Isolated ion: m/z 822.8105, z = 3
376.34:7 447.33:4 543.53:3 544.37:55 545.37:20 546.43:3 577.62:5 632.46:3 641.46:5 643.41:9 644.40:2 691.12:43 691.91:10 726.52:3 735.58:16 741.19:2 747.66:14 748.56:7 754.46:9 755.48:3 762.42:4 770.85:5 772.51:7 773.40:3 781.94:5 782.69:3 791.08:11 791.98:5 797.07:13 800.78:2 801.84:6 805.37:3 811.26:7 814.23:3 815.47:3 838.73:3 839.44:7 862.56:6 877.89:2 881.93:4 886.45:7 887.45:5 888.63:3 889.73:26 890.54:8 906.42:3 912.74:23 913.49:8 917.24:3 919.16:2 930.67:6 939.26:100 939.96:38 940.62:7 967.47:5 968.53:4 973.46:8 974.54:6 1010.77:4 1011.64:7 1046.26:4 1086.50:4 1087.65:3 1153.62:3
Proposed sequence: (tmt)-SPAQILQWQVLSNT(fo)VPAK(tmt)
ID confidence: highly likely
Next best: -
Mods: a TMT 6/10/11-plex tag on the N-terminus, formylation on T14 and a TMT 6/10/11-plex tag on K18
Chemical formula: C107[13C]8H186N26[15N]2O31
Calculated monoisotopic mass: 2465.4048 Da
Mass error: +2.0 ppm
From protein: Kappa-casein (CSN3, P02668)
Measured neutral mass: 2465.410 Da
Residues whose order the peaks leave open: S1-I5, L6-Q7, Q9-V10
Assigned peaks: 376.34 -> y_1; 447.33 -> y_2; 544.37 -> y_3; 545.37 -> y_3 isotope; 643.41 -> y_4; 644.40 -> y_4 isotope; 691.12 -> b_10^2+; 726.52 -> b_5; 747.66 -> b_11^2+; 754.46 -> y_5-H2O; 772.51 -> y_5; 773.40 -> y_5 isotope; 791.08 -> b_12^2+; 886.45 -> y_6; 887.45 -> y_6 isotope; 912.74 -> b_14^2+; 967.47 -> b_7; 968.53 -> b_7 isotope; 973.46 -> y_7; 974.54 -> y_7 isotope; 1086.50 -> y_8; 1087.65 -> y_8 isotope; 1153.62 -> b_8

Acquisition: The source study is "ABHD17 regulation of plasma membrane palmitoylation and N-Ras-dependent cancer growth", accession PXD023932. The sample originates from Homo sapiens. The digesting enzyme was trypsin. Spectra were acquired by CID fragmentation. Expect fragment mass errors of up to 0.5 m/z.